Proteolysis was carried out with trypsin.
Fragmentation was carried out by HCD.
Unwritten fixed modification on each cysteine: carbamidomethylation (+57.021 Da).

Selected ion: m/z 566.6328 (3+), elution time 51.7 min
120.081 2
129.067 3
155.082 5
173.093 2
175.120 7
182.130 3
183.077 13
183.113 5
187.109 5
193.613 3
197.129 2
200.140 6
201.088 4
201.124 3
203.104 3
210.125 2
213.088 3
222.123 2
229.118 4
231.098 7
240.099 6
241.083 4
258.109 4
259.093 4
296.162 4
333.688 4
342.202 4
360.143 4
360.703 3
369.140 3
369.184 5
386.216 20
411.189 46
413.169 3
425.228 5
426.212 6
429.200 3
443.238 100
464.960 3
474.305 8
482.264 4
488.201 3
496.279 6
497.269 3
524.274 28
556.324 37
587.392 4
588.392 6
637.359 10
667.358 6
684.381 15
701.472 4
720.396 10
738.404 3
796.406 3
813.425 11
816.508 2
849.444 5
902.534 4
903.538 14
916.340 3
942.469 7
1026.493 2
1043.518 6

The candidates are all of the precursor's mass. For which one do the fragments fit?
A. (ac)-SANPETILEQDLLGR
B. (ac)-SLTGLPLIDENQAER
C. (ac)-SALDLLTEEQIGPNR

The answer is (ac)-SALDLLTEEQIGPNR, option C.

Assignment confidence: 0.99
Identified fragments:
y1: 175.120
y3: 386.216
y3^2: 193.613
y4: 443.238
y4^2: 222.123
y5: 556.324
y6: 684.381
y7: 813.425
y8: 942.469
y9: 1043.518
b2: 201.088
b4: 429.200
y4-H2O: 425.228
y4-NH3: 426.212
y6-NH3: 667.358
y7-NH3: 796.406
y9-NH3: 1026.493
b2-H2O: 183.077
b3-H2O: 296.162
b4-H2O: 411.189
b5-H2O: 524.274
b6-H2O: 637.359
b7-H2O: 738.404
a2: 173.093
parent^2: 849.444
int. GP: 155.082
int. LD-CO: 201.124
int. TE-CO: 203.104
int. TE-H2O: 213.088
int. LD: 229.118
int. TE: 231.098
int. EQ-H2O: 240.099
int. EE-H2O: 241.083
int. EQ: 258.109
int. EE: 259.093
int. LDL: 342.202
int. TEE: 360.143
int. TEEQ: 488.201